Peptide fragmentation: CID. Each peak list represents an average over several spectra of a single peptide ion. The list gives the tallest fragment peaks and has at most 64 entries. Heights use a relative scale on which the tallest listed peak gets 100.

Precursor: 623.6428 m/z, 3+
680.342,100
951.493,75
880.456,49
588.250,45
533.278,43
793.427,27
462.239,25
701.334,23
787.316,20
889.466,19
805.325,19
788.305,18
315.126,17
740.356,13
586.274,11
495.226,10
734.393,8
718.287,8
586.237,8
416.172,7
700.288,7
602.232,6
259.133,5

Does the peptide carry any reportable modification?
None to report.

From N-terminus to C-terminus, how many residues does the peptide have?
17 residues.

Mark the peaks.
y5 at 680.342 | y8 at 951.493 | y7 at 880.456 | y4 at 533.278 | y6 at 793.427 | y3 at 462.239 | b8-18 at 787.316 | b8 at 805.325 | b8-18 M+1 at 788.305 | b3 at 315.126 | b7 at 718.287 | b6-18 at 586.237 | b4 at 416.172

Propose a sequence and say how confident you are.
GQETSTNSIASIFAWTR
Conf.: almost certain